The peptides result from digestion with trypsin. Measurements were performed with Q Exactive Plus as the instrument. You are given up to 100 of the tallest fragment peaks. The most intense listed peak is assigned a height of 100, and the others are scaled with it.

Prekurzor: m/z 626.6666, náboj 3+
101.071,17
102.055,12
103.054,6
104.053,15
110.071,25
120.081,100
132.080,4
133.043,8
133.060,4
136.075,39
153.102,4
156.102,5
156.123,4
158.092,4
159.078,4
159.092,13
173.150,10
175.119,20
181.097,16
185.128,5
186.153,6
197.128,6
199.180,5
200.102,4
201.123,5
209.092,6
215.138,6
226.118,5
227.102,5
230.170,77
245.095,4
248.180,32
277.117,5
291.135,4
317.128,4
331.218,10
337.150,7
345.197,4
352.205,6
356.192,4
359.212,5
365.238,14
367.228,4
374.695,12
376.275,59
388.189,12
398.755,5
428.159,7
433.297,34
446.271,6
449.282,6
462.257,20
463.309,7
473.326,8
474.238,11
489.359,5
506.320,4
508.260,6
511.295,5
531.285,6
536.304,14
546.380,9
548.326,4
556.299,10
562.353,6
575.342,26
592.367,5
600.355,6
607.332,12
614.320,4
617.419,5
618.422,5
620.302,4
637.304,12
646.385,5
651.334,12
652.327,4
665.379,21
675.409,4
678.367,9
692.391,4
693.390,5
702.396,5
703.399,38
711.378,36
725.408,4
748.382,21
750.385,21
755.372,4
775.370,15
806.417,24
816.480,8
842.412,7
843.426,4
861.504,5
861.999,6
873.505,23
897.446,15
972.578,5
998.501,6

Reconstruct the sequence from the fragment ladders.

The 3+ precursor at m/z 626.6666 corresponds to a neutral mass of 1876.978 Da.

In the y series, reading runs from the C-terminus and begins at water plus a proton (19.018):
y1 175.119: +156.101 = R
y ion 531.285: +356.166 = an open gap
y ion 775.370: +244.085 = a mass that would fit D + E, or M(+15.99) + P
MH+ exceeds the last y ion by 1102.62, corresponding to an open gap

b ladder (N-terminus first), start = proton (1.007):
b1 331.218: +330.211 = T with the terminal +229.16
b2 462.257: +131.039 = M
b3 575.342: +113.085 = L/I
b4 703.399: +128.057 = Q
b5 816.480: +113.081 = L/I
b6 873.505: +57.025 = G
b7 972.578: +99.073 = V

Joining the ladders at b 972.578 and y 775.370: 131.04 = M

Partial sequence: (+229.16)-TMLQLGVM<gap 244.085><gap 356.166>R. Leu and Ile weigh the same, so both are written L.

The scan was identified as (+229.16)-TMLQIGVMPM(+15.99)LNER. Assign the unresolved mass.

PM(+15.99) weighs 244.088, for the gap of 244.085.
LNE weighs 356.170, for the gap of 356.166.
Total: 1876.978 Da calculated, 1876.978 Da from the precursor.

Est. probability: 98%
Peak assignments:
y1+: 175.119
y4+: 531.285
y6+: 775.370
y6++: 388.189
y11++: 652.327
b1+: 331.218
b2+: 462.257
b3+: 575.342
b4+: 703.399
b5+: 816.480
b6+: 873.505
b7+: 972.578
y1-NH3+: 158.092
y5-CH4SO+: 614.320
y6-CH4SO+: 711.378
y6-CH4SO++: 356.192
y7-CH4SO+: 842.412
y9-CH4SO+: 998.501
a4+: 675.409
immonium Q: 101.071
immonium E: 102.055
immonium M: 104.053
tag ion: 230.170